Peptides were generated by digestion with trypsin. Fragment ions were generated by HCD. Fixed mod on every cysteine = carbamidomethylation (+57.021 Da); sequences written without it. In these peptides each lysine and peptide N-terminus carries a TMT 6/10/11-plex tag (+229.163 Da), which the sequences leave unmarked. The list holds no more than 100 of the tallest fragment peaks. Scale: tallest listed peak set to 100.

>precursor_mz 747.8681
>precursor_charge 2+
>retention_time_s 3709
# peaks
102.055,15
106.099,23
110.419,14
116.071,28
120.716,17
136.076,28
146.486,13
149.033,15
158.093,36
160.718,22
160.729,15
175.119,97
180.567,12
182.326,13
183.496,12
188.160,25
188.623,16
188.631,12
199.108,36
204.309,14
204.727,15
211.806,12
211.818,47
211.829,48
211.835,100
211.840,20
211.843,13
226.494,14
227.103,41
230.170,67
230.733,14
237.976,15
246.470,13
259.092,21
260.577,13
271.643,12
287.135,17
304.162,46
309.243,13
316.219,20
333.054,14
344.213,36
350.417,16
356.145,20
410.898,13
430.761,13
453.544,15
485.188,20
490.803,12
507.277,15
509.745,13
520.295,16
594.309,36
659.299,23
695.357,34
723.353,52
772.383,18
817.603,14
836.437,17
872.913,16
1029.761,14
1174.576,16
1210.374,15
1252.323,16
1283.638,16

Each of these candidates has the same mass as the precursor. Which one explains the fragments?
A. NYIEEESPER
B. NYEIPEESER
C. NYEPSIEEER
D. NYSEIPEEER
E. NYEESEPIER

D (NYSEIPEEER). Matched b and y ions by option: 4 for A, 4 for B, 4 for C, 9 for D and 4 for E.

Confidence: confident
Fragment ions: 175.119 is y1, 304.162 is y2, 659.299 is y5, 772.383 is y6, 344.213 is b1, 507.277 is b2, 594.309 is b3, 723.353 is b4, 836.437 is b5, 158.093 is y1-NH3, 287.135 is y2-NH3, 316.219 is a1, 695.357 is a4, 356.145 is int. PEE, 485.188 is int. PEEE, 102.055 is immonium E, 136.076 is immonium Y, 230.170 is intact tag